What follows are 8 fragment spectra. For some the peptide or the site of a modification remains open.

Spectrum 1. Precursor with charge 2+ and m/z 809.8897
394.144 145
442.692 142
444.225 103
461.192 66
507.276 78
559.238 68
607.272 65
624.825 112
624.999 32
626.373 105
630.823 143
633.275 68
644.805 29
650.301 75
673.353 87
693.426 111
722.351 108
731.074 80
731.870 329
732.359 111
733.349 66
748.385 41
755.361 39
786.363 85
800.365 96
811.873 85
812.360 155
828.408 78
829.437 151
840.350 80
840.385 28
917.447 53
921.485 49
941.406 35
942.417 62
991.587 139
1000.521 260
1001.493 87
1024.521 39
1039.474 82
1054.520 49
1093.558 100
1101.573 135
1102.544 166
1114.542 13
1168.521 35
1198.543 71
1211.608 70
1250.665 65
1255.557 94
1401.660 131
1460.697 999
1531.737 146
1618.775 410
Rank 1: SAPDFTATAVVDGAFK and a sodium ion in place of a proton (+21.982 Da), position not fixed by the fragments
Match confidence: 40%
Fragment annotation:
394.144 145 unknown
442.692 142 unknown
444.225 103 unknown
461.192 66 unknown
507.276 78 unknown
559.238 68 y5
607.272 65 unknown
624.825 112 y12^2+
624.999 32 unknown
626.373 105 unknown
630.823 143 unknown
633.275 68 unknown
644.805 29 unknown
650.301 75 unknown
673.353 87 unknown
693.426 111 unknown
722.351 108 y14-NH3^2+
731.074 80 unknown
731.870 329 unknown
732.359 111 unknown
733.349 66 unknown
748.385 41 unknown
755.361 39 unknown
786.363 85 unknown
800.365 96 unknown
811.873 85 unknown
812.360 155 unknown
828.408 78 y8
829.437 151 unknown
840.350 80 unknown
840.385 28 unknown
917.447 53 unknown
921.485 49 unknown
941.406 35 unknown
942.417 62 unknown
991.587 139 unknown
1000.521 260 y10
1001.493 87 unknown
1024.521 39 unknown
1039.474 82 unknown
1054.520 49 unknown
1093.558 100 unknown
1101.573 135 y11
1102.544 166 unknown
1114.542 13 unknown
1168.521 35 unknown
1198.543 71 unknown
1211.608 70 unknown
1250.665 65 unknown
1255.557 94 unknown
1401.660 131 unknown
1460.697 999 y14
1531.737 146 y15
1618.775 410 parent

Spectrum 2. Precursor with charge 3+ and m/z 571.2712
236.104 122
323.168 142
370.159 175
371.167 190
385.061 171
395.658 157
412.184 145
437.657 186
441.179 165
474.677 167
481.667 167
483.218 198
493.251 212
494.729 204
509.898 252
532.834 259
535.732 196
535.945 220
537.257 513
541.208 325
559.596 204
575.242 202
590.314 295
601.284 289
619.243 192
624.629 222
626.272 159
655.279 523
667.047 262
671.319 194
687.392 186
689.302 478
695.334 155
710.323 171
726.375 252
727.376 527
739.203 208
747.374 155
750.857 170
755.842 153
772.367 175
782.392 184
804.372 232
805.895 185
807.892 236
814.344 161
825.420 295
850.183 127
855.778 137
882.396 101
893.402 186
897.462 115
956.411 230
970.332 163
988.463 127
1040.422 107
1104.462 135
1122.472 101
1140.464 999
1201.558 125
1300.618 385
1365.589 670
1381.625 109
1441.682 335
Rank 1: NVT(-18.01)DVVNTC(+57.02)HDAGISK
Match confidence: 25%
Alternative assignments: NVTD(-18.01)VVNTC(+57.02)HDAGISK, probability 15%
Fragment annotation for the leading candidate:
236.104 122 unknown
323.168 142 unknown
370.159 175 unknown
371.167 190 unknown
385.061 171 unknown
395.658 157 unknown
412.184 145 b4
437.657 186 unknown
441.179 165 unknown
474.677 167 unknown
481.667 167 unknown
483.218 198 unknown
493.251 212 unknown
494.729 204 y9^2+
509.898 252 unknown
532.834 259 unknown
535.732 196 unknown
535.945 220 unknown
537.257 513 unknown
541.208 325 unknown
559.596 204 unknown
575.242 202 unknown
590.314 295 y6
601.284 289 y11^2+
619.243 192 unknown
624.629 222 unknown
626.272 159 unknown
655.279 523 unknown
667.047 262 unknown
671.319 194 unknown
687.392 186 unknown
689.302 478 unknown
695.334 155 unknown
710.323 171 unknown
726.375 252 unknown
727.376 527 y7
739.203 208 unknown
747.374 155 unknown
750.857 170 unknown
755.842 153 unknown
772.367 175 unknown
782.392 184 unknown
804.372 232 unknown
805.895 185 unknown
807.892 236 unknown
814.344 161 unknown
825.420 295 b8
850.183 127 unknown
855.778 137 unknown
882.396 101 unknown
893.402 186 unknown
897.462 115 unknown
956.411 230 unknown
970.332 163 unknown
988.463 127 y9
1040.422 107 unknown
1104.462 135 unknown
1122.472 101 unknown
1140.464 999 unknown
1201.558 125 y11
1300.618 385 y12
1365.589 670 b13
1381.625 109 unknown
1441.682 335 unknown

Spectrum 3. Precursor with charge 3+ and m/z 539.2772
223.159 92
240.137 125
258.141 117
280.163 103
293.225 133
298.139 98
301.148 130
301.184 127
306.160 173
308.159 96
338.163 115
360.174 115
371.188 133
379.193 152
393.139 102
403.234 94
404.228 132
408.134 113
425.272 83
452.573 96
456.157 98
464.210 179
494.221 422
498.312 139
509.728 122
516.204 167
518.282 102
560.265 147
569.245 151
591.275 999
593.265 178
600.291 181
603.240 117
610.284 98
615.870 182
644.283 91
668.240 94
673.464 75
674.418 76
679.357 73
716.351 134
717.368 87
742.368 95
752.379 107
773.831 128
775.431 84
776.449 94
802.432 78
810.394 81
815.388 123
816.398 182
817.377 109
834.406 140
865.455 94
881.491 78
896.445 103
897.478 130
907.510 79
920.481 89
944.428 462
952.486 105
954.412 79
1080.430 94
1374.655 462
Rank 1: LKPGYLEQ(-17.03)LPGMMR
Match confidence: 40%
Fragment annotation:
223.159 92 unknown
240.137 125 unknown
258.141 117 unknown
280.163 103 b5^2+
293.225 133 unknown
298.139 98 unknown
301.148 130 unknown
301.184 127 unknown
306.160 173 y2
308.159 96 unknown
338.163 115 unknown
360.174 115 unknown
371.188 133 unknown
379.193 152 unknown
393.139 102 unknown
403.234 94 unknown
404.228 132 unknown
408.134 113 unknown
425.272 83 unknown
452.573 96 unknown
456.157 98 unknown
464.210 179 y8-NH3^2+
494.221 422 y4
498.312 139 unknown
509.728 122 unknown
516.204 167 unknown
518.282 102 unknown
560.265 147 unknown
569.245 151 unknown
591.275 999 y5
593.265 178 unknown
600.291 181 unknown
603.240 117 unknown
610.284 98 unknown
615.870 182 unknown
644.283 91 unknown
668.240 94 unknown
673.464 75 unknown
674.418 76 unknown
679.357 73 unknown
716.351 134 unknown
717.368 87 unknown
742.368 95 unknown
752.379 107 unknown
773.831 128 unknown
775.431 84 unknown
776.449 94 unknown
802.432 78 unknown
810.394 81 unknown
815.388 123 y7
816.398 182 unknown
817.377 109 unknown
834.406 140 unknown
865.455 94 unknown
881.491 78 unknown
896.445 103 unknown
897.478 130 unknown
907.510 79 unknown
920.481 89 unknown
944.428 462 y8
952.486 105 unknown
954.412 79 unknown
1080.430 94 unknown
1374.655 462 y12

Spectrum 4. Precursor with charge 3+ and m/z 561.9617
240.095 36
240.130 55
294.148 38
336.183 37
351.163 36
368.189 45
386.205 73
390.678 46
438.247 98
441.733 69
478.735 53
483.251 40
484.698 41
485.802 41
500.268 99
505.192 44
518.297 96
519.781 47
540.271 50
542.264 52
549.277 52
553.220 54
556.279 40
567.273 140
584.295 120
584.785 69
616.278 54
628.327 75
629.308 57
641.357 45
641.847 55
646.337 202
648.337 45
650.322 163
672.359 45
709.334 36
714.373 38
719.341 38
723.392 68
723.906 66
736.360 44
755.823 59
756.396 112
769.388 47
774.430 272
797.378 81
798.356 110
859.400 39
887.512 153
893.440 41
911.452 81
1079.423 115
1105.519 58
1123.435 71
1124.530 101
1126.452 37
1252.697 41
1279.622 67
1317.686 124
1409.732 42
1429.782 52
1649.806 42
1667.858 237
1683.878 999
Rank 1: no reliable match

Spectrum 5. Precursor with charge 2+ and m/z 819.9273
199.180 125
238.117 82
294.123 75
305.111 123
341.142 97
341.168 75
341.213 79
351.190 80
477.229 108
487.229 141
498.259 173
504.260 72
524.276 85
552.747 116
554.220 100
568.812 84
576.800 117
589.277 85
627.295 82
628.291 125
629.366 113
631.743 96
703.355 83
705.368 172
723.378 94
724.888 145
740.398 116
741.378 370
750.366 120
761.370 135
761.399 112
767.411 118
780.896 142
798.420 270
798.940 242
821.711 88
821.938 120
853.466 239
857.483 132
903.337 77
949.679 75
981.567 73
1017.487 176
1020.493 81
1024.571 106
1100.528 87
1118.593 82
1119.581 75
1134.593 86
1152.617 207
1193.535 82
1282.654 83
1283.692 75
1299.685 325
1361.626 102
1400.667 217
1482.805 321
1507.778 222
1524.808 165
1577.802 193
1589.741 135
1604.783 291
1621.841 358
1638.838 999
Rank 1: NPQFQK(+43.01)LLEWHR
Match confidence: 85%
Calculated mass: 1637.8427 Da; Mass error: -1.6 ppm; Bond coverage: 8 of 11; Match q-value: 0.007
Fragment annotation:
199.180 125 unknown
238.117 82 unknown
294.123 75 unknown
305.111 123 unknown
341.142 97 unknown
341.168 75 unknown
341.213 79 unknown
351.190 80 unknown
477.229 108 unknown
487.229 141 b4
498.259 173 y3
504.260 72 unknown
524.276 85 unknown
552.747 116 unknown
554.220 100 unknown
568.812 84 unknown
576.800 117 unknown
589.277 85 unknown
627.295 82 y4
628.291 125 unknown
629.366 113 unknown
631.743 96 unknown
703.355 83 unknown
705.368 172 y10-H2O^2+
723.378 94 unknown
724.888 145 unknown
740.398 116 y5
741.378 370 unknown
750.366 120 unknown
761.370 135 unknown
761.399 112 unknown
767.411 118 unknown
780.896 142 unknown
798.420 270 unknown
798.940 242 unknown
821.711 88 unknown
821.938 120 unknown
853.466 239 y6
857.483 132 unknown
903.337 77 unknown
949.679 75 unknown
981.567 73 unknown
1017.487 176 unknown
1020.493 81 unknown
1024.571 106 y7
1100.528 87 unknown
1118.593 82 unknown
1119.581 75 unknown
1134.593 86 unknown
1152.617 207 y8
1193.535 82 unknown
1282.654 83 y9-NH3
1283.692 75 unknown
1299.685 325 y9
1361.626 102 unknown
1400.667 217 unknown
1482.805 321 unknown
1507.778 222 y11-NH3
1524.808 165 y11
1577.802 193 unknown
1589.741 135 unknown
1604.783 291 unknown
1621.841 358 unknown
1638.838 999 parent

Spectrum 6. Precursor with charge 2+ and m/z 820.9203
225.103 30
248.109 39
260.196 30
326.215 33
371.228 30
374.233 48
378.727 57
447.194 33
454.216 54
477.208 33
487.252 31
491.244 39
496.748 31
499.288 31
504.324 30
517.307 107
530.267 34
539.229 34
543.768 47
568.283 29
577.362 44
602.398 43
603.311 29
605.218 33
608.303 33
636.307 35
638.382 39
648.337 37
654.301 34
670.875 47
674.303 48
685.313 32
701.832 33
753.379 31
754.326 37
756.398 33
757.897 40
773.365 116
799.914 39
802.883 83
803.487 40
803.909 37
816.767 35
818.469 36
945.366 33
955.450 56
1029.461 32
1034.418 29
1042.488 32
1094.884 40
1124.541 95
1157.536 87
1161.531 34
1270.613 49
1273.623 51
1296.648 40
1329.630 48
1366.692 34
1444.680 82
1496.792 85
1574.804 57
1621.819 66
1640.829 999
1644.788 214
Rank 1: GSLLIDSSTIDPSVSK plus a sodium ion in place of a proton (+21.982 Da), site not determined
Match confidence: 40%
Fragment annotation:
225.103 30 unknown
248.109 39 unknown
260.196 30 unknown
326.215 33 unknown
371.228 30 b4
374.233 48 unknown
378.727 57 unknown
447.194 33 unknown
454.216 54 unknown
477.208 33 unknown
487.252 31 unknown
491.244 39 unknown
496.748 31 unknown
499.288 31 y5-H2O
504.324 30 unknown
517.307 107 y5
530.267 34 unknown
539.229 34 unknown
543.768 47 unknown
568.283 29 unknown
577.362 44 unknown
602.398 43 unknown
603.311 29 unknown
605.218 33 unknown
608.303 33 unknown
636.307 35 y6-H2O
638.382 39 unknown
648.337 37 unknown
654.301 34 y6
670.875 47 unknown
674.303 48 unknown
685.313 32 unknown
701.832 33 unknown
753.379 31 unknown
754.326 37 unknown
756.398 33 unknown
757.897 40 unknown
773.365 116 unknown
799.914 39 unknown
802.883 83 unknown
803.487 40 unknown
803.909 37 unknown
816.767 35 unknown
818.469 36 unknown
945.366 33 unknown
955.450 56 unknown
1029.461 32 unknown
1034.418 29 unknown
1042.488 32 y10
1094.884 40 unknown
1124.541 95 b11
1157.536 87 y11
1161.531 34 unknown
1270.613 49 y12
1273.623 51 unknown
1296.648 40 unknown
1329.630 48 unknown
1366.692 34 y13-NH3
1444.680 82 unknown
1496.792 85 y14
1574.804 57 unknown
1621.819 66 unknown
1640.829 999 parent
1644.788 214 unknown

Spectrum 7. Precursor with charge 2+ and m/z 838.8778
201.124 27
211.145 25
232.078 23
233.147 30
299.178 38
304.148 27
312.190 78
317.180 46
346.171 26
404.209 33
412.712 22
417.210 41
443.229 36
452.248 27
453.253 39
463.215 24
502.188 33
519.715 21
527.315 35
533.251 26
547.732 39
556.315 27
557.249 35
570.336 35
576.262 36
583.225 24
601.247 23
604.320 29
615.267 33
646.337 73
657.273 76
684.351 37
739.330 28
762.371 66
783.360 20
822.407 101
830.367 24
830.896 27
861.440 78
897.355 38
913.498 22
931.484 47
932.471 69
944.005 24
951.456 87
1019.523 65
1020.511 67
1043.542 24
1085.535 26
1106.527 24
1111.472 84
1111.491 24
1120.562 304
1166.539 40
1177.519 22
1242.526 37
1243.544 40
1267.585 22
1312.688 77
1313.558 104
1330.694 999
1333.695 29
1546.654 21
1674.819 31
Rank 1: TLHQGDGLEC(+57.02)MAMTI
Match confidence: 75%
Fragment annotation:
201.124 27 unknown
211.145 25 unknown
232.078 23 unknown
233.147 30 y2
299.178 38 unknown
304.148 27 unknown
312.190 78 unknown
317.180 46 unknown
346.171 26 unknown
404.209 33 unknown
412.712 22 unknown
417.210 41 y4-H2O
443.229 36 unknown
452.248 27 unknown
453.253 39 unknown
463.215 24 unknown
502.188 33 unknown
519.715 21 unknown
527.315 35 unknown
533.251 26 unknown
547.732 39 b10-NH3^2+
556.315 27 unknown
557.249 35 unknown
570.336 35 unknown
576.262 36 unknown
583.225 24 unknown
601.247 23 unknown
604.320 29 unknown
615.267 33 unknown
646.337 73 unknown
657.273 76 b12^2+
684.351 37 unknown
739.330 28 unknown
762.371 66 unknown
783.360 20 unknown
822.407 101 b8
830.367 24 parent-NH3^2+
830.896 27 unknown
861.440 78 unknown
897.355 38 unknown
913.498 22 unknown
931.484 47 unknown
932.471 69 unknown
944.005 24 unknown
951.456 87 b9
1019.523 65 unknown
1020.511 67 unknown
1043.542 24 unknown
1085.535 26 unknown
1106.527 24 unknown
1111.472 84 unknown
1111.491 24 b10
1120.562 304 unknown
1166.539 40 unknown
1177.519 22 unknown
1242.526 37 b11
1243.544 40 unknown
1267.585 22 unknown
1312.688 77 unknown
1313.558 104 b12
1330.694 999 unknown
1333.695 29 unknown
1546.654 21 unknown
1674.819 31 unknown

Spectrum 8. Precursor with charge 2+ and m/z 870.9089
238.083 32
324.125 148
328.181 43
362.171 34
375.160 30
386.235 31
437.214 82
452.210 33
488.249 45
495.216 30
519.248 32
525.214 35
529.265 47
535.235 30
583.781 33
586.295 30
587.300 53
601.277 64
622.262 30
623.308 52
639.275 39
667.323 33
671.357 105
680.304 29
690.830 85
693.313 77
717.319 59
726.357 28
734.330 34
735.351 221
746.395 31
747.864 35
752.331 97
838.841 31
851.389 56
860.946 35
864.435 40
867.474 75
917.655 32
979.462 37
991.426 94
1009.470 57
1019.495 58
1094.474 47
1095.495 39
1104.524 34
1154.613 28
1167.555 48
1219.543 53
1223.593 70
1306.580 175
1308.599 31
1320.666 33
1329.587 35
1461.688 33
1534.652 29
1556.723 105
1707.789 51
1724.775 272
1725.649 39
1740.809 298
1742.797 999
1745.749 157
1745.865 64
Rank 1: AFVDLTN(+0.98)QVSC(+57.02)SGDVK
Match confidence: 75%
Fragment annotation:
238.083 32 unknown
324.125 148 unknown
328.181 43 unknown
362.171 34 unknown
375.160 30 unknown
386.235 31 unknown
437.214 82 unknown
452.210 33 unknown
488.249 45 unknown
495.216 30 unknown
519.248 32 unknown
525.214 35 unknown
529.265 47 unknown
535.235 30 unknown
583.781 33 unknown
586.295 30 unknown
587.300 53 unknown
601.277 64 unknown
622.262 30 unknown
623.308 52 unknown
639.275 39 unknown
667.323 33 unknown
671.357 105 unknown
680.304 29 unknown
690.830 85 unknown
693.313 77 unknown
717.319 59 unknown
726.357 28 unknown
734.330 34 unknown
735.351 221 unknown
746.395 31 unknown
747.864 35 unknown
752.331 97 y7
838.841 31 unknown
851.389 56 y8
860.946 35 unknown
864.435 40 unknown
867.474 75 unknown
917.655 32 unknown
979.462 37 y9
991.426 94 unknown
1009.470 57 unknown
1019.495 58 unknown
1094.474 47 y10
1095.495 39 unknown
1104.524 34 unknown
1154.613 28 unknown
1167.555 48 unknown
1219.543 53 b11-NH3
1223.593 70 unknown
1306.580 175 b12-NH3
1308.599 31 y12
1320.666 33 unknown
1329.587 35 unknown
1461.688 33 unknown
1534.652 29 unknown
1556.723 105 unknown
1707.789 51 unknown
1724.775 272 unknown
1725.649 39 unknown
1740.809 298 parent
1742.797 999 unknown
1745.749 157 unknown
1745.865 64 unknown

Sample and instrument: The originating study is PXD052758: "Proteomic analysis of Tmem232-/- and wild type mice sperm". Derived from Mus musculus. The sample was digested using trypsin. The instrument in this experiment was timsTOF Pro. Fragment peaks have been charge-reduced to 1+ wherever their charge could be determined.